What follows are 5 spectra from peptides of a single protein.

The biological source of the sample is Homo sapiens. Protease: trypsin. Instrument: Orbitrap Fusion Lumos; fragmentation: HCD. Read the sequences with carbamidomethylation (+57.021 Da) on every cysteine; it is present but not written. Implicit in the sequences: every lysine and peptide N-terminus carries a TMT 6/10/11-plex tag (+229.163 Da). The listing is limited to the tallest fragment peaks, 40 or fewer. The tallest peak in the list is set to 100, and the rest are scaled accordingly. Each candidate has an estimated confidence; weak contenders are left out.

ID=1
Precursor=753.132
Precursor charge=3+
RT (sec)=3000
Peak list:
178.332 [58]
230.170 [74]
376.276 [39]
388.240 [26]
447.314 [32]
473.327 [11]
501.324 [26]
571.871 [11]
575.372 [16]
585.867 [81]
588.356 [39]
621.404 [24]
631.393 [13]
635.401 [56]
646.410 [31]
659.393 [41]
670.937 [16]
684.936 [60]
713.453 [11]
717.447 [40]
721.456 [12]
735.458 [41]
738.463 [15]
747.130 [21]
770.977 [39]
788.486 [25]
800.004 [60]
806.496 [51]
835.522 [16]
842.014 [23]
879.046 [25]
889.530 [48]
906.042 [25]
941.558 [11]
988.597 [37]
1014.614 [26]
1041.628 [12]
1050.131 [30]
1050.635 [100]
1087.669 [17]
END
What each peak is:
m/z 585.867: b8 2+
m/z 230.170: cleaved tag
m/z 684.936: b10 2+
m/z 800.004: y12 2+
m/z 635.401: b9 2+
m/z 806.496: b13 2+
m/z 889.530: y7
m/z 659.393: b5
m/z 735.458: b11 2+
m/z 717.447: y5
m/z 376.276: y1
m/z 588.356: b4
m/z 770.977: b12 2+
m/z 988.597: y8
m/z 447.314: y2
m/z 646.410: y4
m/z 501.324: b3
m/z 388.240: b2
m/z 788.486: y6
m/z 879.046: y14 2+
m/z 906.042: b15 2+
m/z 842.014: b14 2+
m/z 747.130: prec-H2O 3+
m/z 1087.669: y9
m/z 835.522: y13 2+
m/z 575.372: y3
m/z 941.558: b16 2+
m/z 473.327: a3
Proposed peptide: GTISAPGKVVTAAAQAK - 0.99

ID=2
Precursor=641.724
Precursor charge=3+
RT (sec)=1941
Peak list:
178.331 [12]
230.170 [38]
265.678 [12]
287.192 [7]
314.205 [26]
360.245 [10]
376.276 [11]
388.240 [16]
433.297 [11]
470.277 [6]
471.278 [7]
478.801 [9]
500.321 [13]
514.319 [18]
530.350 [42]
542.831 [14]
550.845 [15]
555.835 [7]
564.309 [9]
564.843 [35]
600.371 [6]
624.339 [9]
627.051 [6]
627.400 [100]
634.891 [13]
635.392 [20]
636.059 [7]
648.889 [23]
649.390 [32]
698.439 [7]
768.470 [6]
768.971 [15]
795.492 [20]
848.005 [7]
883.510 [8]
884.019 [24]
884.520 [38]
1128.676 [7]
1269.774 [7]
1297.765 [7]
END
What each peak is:
m/z 627.400: y4
m/z 530.350: y3
m/z 230.170: cleaved tag
m/z 564.843: b8 2+
m/z 649.390: b10 2+ iso1
m/z 314.205: y4 2+
m/z 648.889: b10 2+
m/z 795.492: y6
m/z 514.319: b7 2+
m/z 388.240: b2
m/z 265.678: y3 2+
m/z 376.276: y1
m/z 433.297: y2
m/z 360.245: a2
m/z 478.801: b6 2+
m/z 698.439: y5
m/z 555.835: b8-H2O 2+
m/z 287.192: b1
m/z 1128.676: b8
m/z 768.470: y12 2+
Proposed peptide: GTPGKGATPAPPGK - 0.99

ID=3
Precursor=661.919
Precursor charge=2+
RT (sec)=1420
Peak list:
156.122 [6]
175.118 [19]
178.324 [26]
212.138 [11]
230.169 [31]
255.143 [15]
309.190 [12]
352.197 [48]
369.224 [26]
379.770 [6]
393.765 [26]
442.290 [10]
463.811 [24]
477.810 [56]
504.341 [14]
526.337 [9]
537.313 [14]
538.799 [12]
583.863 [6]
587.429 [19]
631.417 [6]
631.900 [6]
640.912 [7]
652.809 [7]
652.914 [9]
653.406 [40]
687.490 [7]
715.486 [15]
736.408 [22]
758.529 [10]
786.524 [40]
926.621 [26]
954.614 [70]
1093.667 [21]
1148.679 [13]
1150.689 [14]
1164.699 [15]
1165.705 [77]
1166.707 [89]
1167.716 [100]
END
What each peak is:
m/z 954.614: b6
m/z 477.810: b6 2+
m/z 352.197: y3-NH3
m/z 786.524: b4
m/z 653.406: prec-NH3 2+
m/z 230.169: cleaved tag
m/z 393.765: b4 2+
m/z 369.224: y3
m/z 926.621: a6
m/z 736.408: y8
m/z 175.118: y1
m/z 587.429: b1
m/z 255.143: y2-NH3
m/z 715.486: b3
m/z 537.313: y5
m/z 758.529: a4
m/z 442.290: b5 2+
m/z 526.337: b7 2+
m/z 652.914: prec-H2O 2+
m/z 687.490: a3
Proposed peptide: KGAAPAPPR - 0.99

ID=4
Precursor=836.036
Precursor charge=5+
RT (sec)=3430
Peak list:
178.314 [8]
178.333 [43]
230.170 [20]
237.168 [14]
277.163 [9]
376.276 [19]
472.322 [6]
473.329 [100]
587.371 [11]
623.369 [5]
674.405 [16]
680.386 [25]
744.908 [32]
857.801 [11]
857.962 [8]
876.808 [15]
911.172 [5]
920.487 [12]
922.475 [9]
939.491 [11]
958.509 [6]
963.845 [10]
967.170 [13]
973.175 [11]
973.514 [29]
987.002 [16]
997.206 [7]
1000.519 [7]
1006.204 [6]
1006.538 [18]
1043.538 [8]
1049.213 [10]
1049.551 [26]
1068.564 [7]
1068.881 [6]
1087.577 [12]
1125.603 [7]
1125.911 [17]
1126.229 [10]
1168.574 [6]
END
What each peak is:
m/z 473.329: y2
m/z 744.908: b11 2+
m/z 973.514: y15-NH3 2+
m/z 1049.551: b24 3+ iso1
m/z 680.386: b10 2+
m/z 230.170: cleaved tag
m/z 376.276: y1
m/z 1006.538: b23 3+ iso1
m/z 987.002: b15 2+
m/z 674.405: y4
m/z 876.808: b19 3+
m/z 237.168: y2 2+
m/z 920.487: b20 3+
m/z 587.371: y3
m/z 973.175: b22 3+
m/z 939.491: b21 3+
m/z 857.801: b18 3+
m/z 1049.213: b24 3+
m/z 922.475: b14 2+
m/z 857.962: b13 2+
m/z 1043.538: b16 2+
m/z 1006.204: b23 3+
Proposed peptide: GSLGSQGAKDEPEEELQKGMGTVEGGDQSNPK - 0.99

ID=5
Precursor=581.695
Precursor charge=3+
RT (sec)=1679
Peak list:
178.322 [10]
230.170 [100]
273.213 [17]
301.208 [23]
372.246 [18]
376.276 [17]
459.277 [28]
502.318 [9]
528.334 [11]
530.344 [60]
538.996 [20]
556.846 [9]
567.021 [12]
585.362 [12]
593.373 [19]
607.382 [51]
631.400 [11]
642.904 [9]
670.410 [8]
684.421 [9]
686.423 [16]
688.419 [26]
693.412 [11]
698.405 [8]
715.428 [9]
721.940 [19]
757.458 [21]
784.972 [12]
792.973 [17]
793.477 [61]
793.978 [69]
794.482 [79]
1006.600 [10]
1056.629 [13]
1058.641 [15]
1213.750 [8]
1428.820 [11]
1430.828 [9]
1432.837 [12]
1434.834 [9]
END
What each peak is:
m/z 230.170: cleaved tag
m/z 607.382: y8 2+
m/z 459.277: b3
m/z 688.419: y5
m/z 301.208: b1
m/z 721.940: y11 2+
m/z 372.246: b2
m/z 376.276: y1
m/z 273.213: a1
m/z 686.423: y10 2+
m/z 528.334: b7 2+
m/z 631.400: y4
m/z 642.904: y9 2+
m/z 684.421: internal-PAKGT
m/z 556.846: b8 2+
m/z 670.410: y5-H2O
m/z 698.405: b6
Proposed peptide: AASAPAKGTPGK - 0.99

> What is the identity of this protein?
Treacle protein (TCOF1, Q13428).

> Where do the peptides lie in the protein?
AASAPAKGTPGK (302-313), GTPGKGATPAPPGK (309-322), KGAAPAPPR (449-457), GTISAPGKVVTAAAQAK (804-820), GSLGSQGAKDEPEEELQKGMGTVEGGDQSNPK (1406-1437).

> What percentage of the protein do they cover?
Sequence coverage: 79/1488 residues, 5%.